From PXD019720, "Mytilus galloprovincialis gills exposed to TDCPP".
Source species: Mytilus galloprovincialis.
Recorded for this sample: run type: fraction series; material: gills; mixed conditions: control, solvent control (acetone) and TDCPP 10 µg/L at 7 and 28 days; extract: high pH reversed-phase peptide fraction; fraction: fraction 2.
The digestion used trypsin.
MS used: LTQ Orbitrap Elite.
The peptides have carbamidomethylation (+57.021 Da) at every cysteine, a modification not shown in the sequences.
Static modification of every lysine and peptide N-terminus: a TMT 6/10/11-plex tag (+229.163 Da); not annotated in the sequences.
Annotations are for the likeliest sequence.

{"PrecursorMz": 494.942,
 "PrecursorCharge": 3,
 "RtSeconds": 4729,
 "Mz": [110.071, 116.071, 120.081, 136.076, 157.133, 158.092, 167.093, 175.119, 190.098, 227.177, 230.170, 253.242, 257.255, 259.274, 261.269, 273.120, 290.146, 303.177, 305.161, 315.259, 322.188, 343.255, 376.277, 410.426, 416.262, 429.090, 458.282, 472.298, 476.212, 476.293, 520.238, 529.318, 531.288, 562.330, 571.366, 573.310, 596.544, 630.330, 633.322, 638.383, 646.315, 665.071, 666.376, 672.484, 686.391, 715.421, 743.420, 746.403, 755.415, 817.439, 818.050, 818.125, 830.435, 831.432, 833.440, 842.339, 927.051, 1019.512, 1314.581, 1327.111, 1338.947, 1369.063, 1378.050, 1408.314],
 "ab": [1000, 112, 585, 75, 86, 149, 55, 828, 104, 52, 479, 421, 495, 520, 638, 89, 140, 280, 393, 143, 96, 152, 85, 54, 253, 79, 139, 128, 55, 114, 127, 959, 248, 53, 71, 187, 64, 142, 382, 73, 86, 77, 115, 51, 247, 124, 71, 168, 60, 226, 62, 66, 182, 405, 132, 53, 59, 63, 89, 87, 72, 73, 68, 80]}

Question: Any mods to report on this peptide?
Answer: Modifications to report: none.

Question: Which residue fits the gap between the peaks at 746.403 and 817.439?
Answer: That is a gap of 71.036, so it matches alanine (A) (residue mass 71.037).

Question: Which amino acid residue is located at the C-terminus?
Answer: Arginine, R.

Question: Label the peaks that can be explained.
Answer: 175.119 [y1 +R], 290.146 [y2 +D], 520.238 [y4 +TE], 633.322 [y5 +L], 746.403 [y6 +I], 817.439 [y7 +A], 343.255 [b1 +I], 472.298 [b2 +E], 529.318 [b3 +G], 666.376 [b4 +H], 158.092 [y1-NH3], 273.120 [y2-NH3], 315.259 [a1], 638.383 [a4], 322.188 [internal-HAI], 110.071 [imm. H], 230.170 [whole tag]

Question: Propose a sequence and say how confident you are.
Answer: {"IEGHAILTEDR": "high"}

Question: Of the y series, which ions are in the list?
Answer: y1, y2, y4, y5, y6 and y7.